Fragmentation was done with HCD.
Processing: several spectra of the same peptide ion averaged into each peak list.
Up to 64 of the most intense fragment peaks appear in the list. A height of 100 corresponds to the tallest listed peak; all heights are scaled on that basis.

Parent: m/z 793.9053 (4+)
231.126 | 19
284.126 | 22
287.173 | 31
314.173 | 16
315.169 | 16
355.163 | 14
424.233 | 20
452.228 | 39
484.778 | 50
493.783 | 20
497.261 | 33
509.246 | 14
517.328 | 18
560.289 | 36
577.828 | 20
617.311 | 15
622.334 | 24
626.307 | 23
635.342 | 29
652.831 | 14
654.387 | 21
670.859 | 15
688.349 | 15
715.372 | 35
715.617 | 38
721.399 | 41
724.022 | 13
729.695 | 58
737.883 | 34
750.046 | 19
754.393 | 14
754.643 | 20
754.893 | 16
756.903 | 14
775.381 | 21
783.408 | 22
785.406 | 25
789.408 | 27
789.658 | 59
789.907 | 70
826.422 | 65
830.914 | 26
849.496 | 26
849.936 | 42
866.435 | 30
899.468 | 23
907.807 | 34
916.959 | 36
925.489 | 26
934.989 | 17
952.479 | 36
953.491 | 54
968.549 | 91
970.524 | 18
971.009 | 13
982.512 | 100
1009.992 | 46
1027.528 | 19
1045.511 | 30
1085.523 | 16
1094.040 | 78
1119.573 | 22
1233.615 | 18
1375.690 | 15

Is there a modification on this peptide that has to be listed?
No modification to report.

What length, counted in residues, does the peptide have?
The peptide is 33 residues long.

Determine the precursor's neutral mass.
Computed: 3171.592 Da. Method: (m/z − 1.00728) × 4.

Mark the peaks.
497.261 y5 | 626.307 y6 +E | 826.422 y8 +SL | 925.489 y9 +V | 982.512 y10 +G | 1119.573 y11 +H | 560.289 y11^2 | 1233.615 y12 +N | 617.311 y12^2 | 652.831 y13^2 +A | 1375.690 y14 +A | 688.349 y14^2 | 737.883 y15^2 +V | 830.914 y17^2 +AD | 866.435 y18^2 +A | 916.959 y19^2 +T | 952.479 y20^2 +A | 1009.992 y21^2 +D | 1045.511 y22^2 +A | 1094.040 y23^2 +P | 729.695 y23^3 | 775.381 y24^3 +H | 907.807 y28^3 | 953.491 y29^3 +H | 754.393 y31^4 +GV | 315.169 b4 | 452.228 b5 +H | 509.246 b6 +G | 622.334 b7 +L | 721.399 b8 +V | 849.496 b9 +K | 493.783 b10^2 +H | 577.828 b12^2 +PA | 635.342 b13^2 +D | 670.859 b14^2 +A | 756.903 b16^2 +TA | 849.936 b18^2 +AD | 899.468 b19^2 +V | 934.989 b20^2 +A | 1027.528 b22^2 +AN | 750.046 b24^3 +HG | 1085.523 y23-NH3^2 | 968.549 b10-H2O | 484.778 b10-H2O^2 | 287.173 a4 | 424.233 a5 | 789.408 precursor-H2O^4 | 789.658 precursor-NH3^4 | 284.126 int(PAD) | 355.163 int(PADA) | 754.643 y31^4 iso1 | 754.893 y31^4 iso2 | 789.907 precursor-NH3^4 iso1

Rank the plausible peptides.
SAGVHGLVKHPADATAADVAANHGVSLEGHAGR
Assignment confidence: 0.99